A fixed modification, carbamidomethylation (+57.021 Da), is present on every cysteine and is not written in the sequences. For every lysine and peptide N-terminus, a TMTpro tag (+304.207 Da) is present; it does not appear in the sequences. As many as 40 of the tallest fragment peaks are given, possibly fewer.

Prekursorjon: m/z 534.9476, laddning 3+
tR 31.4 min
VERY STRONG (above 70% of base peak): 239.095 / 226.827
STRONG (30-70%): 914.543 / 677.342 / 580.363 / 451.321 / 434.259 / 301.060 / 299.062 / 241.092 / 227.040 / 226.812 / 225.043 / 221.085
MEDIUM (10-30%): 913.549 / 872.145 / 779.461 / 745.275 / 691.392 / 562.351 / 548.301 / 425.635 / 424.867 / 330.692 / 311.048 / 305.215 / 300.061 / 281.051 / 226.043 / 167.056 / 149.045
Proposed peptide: ENEM[Oxidation]AQEK (99%)
Molecular formula: C54[13C]14H113N13[15N]4O24S | Theoretical neutral mass: 1601.8216 Da | Error: -0.4 ppm | Bond coverage: 6 of 7
Marked peaks:
451.321	y1
580.363	y2
779.461	y4
434.259	b1
548.301	b2
677.342	b3
562.351	y2-H2O
691.392	y3-NH3
305.215	tag ion

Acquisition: The digest was prepared with trypsin. Note that the instrument was Orbitrap Fusion Lumos.